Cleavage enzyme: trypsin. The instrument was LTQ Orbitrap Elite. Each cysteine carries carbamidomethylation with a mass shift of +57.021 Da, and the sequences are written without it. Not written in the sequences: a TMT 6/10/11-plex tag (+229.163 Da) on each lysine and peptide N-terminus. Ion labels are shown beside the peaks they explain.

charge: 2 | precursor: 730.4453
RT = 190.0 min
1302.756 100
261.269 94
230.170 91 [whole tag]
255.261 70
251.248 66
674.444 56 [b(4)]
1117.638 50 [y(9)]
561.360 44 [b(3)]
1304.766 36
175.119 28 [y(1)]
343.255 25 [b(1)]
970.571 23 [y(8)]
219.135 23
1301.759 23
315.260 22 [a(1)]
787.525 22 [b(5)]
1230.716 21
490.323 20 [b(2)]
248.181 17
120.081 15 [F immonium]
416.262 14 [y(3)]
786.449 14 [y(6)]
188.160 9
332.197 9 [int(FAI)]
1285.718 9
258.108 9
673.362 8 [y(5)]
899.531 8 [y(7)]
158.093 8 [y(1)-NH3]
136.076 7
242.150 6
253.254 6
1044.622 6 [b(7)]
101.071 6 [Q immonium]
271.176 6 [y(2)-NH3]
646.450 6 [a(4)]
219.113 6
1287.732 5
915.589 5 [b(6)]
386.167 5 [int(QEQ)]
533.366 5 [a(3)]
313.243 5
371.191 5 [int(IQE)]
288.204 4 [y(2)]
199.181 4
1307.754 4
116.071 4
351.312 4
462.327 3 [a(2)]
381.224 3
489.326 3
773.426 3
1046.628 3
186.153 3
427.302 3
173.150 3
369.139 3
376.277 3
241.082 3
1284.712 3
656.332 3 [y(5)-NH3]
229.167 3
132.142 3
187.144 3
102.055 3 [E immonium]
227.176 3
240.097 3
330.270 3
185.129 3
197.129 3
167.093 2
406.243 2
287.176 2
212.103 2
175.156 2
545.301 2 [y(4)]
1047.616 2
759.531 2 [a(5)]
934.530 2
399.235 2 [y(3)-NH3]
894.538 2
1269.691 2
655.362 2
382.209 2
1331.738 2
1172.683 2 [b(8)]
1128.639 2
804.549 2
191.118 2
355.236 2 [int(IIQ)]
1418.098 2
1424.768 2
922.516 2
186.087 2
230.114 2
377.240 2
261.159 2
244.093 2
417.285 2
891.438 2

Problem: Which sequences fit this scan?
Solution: LFAIIQEQLR
Estimated confidence: 0.99
Not ruled out: none

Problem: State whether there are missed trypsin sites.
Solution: No site was missed.

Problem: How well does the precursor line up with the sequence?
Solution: The theoretical m/z is 730.4453, which gives an error of -0.1 ppm.